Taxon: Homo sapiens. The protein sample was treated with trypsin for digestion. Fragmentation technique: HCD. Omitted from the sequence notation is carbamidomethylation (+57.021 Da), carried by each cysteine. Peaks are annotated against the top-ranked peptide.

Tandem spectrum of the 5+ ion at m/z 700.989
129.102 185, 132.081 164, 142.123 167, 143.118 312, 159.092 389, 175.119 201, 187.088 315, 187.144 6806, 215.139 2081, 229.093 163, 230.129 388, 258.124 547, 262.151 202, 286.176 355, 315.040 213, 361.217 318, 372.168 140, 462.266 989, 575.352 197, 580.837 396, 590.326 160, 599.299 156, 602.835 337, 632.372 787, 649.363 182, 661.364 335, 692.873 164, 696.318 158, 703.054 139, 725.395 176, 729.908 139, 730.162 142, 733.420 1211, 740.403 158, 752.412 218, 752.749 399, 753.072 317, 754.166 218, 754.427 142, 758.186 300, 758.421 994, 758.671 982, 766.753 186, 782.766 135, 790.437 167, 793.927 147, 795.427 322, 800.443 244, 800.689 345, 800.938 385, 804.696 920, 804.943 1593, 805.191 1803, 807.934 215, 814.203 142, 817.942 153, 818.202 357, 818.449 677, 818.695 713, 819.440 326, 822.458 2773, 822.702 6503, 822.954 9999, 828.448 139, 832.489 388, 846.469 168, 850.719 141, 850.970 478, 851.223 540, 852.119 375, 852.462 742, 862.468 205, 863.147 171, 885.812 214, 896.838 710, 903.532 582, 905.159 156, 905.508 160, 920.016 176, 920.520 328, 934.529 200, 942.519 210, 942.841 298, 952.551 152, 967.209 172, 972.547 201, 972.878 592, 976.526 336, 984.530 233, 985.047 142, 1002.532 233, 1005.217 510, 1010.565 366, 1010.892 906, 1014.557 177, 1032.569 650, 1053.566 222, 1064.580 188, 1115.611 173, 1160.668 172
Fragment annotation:
* 159.092 = immonium W
* 175.119 = y1
* 187.144 = a2
* 215.139 = b2
* 229.093 = internal-NN
* 230.129 = internal-AW-CO
* 258.124 = internal-AW
* 262.151 = y2
* 286.176 = b3
* 361.217 = y3
* 372.168 = internal-AWN
* 462.266 = y4
* 575.352 = y5
* 580.837 = y11 2+
* 632.372 = y6
* 649.363 = y12 2+
* 733.420 = y7
* 758.421 = b13-H2O 2+
* 782.766 = y20 3+
* 822.954 = b14-H2O 2+
* 832.489 = y8
* 863.147 = y22 3+
* 896.838 = y23 3+
* 903.532 = y9
* 920.016 = y16 2+
* 920.520 = y16 2+ isotope
* 934.529 = y24 3+
* 972.547 = y25 3+
* 972.878 = y25 3+ isotope
* 984.530 = y17 2+
* 1010.565 = y26 3+
* 1010.892 = y26 3+ isotope
* 1014.557 = y10-H2O
* 1032.569 = y10
* 1160.668 = y11
Suggested sequence: TLAWNNITKLQLHEHYKIHKEAVTGITVSR (99%)
Modified residues: none | Formula: C158H254N46O44 | Matched intensity: 52% | Taxon: Homo sapiens | Observed mass: 3499.909 Da